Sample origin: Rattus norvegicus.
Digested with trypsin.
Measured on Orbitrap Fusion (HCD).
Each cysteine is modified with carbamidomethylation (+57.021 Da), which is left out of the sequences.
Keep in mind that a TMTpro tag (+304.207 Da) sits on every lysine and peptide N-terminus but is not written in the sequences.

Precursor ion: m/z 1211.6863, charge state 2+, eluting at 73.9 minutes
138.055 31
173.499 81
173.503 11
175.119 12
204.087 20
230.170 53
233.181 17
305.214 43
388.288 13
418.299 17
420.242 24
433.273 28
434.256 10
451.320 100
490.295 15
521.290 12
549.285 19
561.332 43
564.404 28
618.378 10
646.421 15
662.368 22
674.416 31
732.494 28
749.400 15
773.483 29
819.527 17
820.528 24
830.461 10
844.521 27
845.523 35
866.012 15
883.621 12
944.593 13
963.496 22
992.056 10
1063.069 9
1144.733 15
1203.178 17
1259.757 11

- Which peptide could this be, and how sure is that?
  DEISVDSLDFNKK
Estimated confidence: 99%

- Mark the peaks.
  305.214,whole tag
420.242,b1
451.320,y1
521.290,a2
549.285,b2
662.368,b3
749.400,b4
830.461,b5-H2O
883.621,y2
963.496,b6
1144.733,y4
1203.178,precursor-NH3^2
1259.757,y5